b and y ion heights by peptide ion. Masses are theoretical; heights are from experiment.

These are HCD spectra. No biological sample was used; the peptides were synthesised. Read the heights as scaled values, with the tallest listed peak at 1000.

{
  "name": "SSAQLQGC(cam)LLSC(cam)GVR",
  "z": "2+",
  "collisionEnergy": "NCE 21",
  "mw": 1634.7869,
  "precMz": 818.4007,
  "data": [[175.071, 40, "b2"], [175.119, 150, "y1"], [246.108, 30, "b3"], [274.187, 10, "y2"], [331.209, 140, "y3"], [374.167, 340, "b4"], [487.251, 430, "b5"], [491.239, 210, "y4"], [575.279, 10, "y10²⁺"], [578.271, 690, "y5"], [615.310, 350, "b6"], [631.821, 80, "y11²⁺"], [672.331, 90, "b7"], [691.356, 280, "y6"], [695.850, 180, "y12²⁺"], [731.369, 200, "y13²⁺"], [774.885, 20, "y14²⁺"], [804.440, 190, "y7"], [832.362, 70, "b8"], [945.446, 100, "b9"], [964.470, 180, "y8"], [1021.492, 1000, "y9"], [1058.530, 250, "b10"], [1145.562, 50, "b11"], [1149.550, 670, "y10"], [1262.634, 250, "y11"], [1305.593, 30, "b12"], [1390.693, 10, "y12"], [1461.682, 40, "b14"]]
}

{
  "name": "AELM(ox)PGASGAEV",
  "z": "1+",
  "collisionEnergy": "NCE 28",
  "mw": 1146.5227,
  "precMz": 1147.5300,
  "data": [[201.087, 20, "b2"], [314.171, 50, "b3"], [461.206, 100, "b4"], [615.281, 20, "b6"], [686.318, 110, "b7"], [687.331, 1000, "y8"], [773.350, 60, "b8"], [830.371, 30, "b9"], [834.366, 60, "y9"], [901.408, 70, "b10"], [947.450, 30, "y10"], [1030.451, 60, "b11"]]
}

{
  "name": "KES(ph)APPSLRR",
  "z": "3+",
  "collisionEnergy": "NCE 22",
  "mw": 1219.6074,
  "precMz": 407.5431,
  "data": [[175.119, 210, "y1"], [222.656, 80, "y3²⁺"], [258.145, 160, "b2"], [314.698, 100, "y5²⁺"], [363.224, 630, "y6²⁺"], [398.743, 1000, "y7²⁺"], [425.143, 90, "b3"], [482.242, 290, "y8²⁺"], [496.180, 60, "b4"], [523.755, 70, "b9²⁺"], [531.336, 40, "y4"], [546.763, 190, "y9²⁺"], [593.233, 50, "b5"], [628.389, 50, "y5"]]
}